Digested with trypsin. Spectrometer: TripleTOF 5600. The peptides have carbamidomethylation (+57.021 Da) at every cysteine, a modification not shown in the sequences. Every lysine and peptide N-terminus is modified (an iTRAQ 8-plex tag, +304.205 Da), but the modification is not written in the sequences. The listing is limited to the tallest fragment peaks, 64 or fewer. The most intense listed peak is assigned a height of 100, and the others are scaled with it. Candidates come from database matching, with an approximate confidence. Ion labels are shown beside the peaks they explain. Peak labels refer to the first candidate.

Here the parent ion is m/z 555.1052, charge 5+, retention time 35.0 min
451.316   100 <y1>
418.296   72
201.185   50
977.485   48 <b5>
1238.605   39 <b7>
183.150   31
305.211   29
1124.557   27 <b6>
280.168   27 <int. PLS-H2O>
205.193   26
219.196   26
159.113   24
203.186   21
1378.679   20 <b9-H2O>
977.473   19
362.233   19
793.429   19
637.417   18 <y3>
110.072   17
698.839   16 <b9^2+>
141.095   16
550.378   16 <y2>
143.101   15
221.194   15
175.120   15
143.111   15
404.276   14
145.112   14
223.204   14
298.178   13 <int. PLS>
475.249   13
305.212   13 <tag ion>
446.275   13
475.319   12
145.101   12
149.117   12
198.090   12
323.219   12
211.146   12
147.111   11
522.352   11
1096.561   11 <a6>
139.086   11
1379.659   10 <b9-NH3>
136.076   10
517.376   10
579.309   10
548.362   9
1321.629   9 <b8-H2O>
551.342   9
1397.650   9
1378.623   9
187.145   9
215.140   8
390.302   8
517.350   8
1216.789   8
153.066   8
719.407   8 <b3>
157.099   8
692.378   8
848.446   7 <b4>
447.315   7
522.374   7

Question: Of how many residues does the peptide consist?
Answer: A total of 19 residues.

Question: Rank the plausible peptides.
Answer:
1) REEEEFNTGPLSVLTQSVK - 0.99

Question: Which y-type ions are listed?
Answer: y1, y2 and y3.

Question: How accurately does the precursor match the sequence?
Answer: The calculated m/z equals 555.1065; accordingly, the error equals -2.4 ppm.

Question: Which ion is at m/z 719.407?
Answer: m/z 719.407 is labelled b3, which refers to the first 3 residues (REE), charge 1+.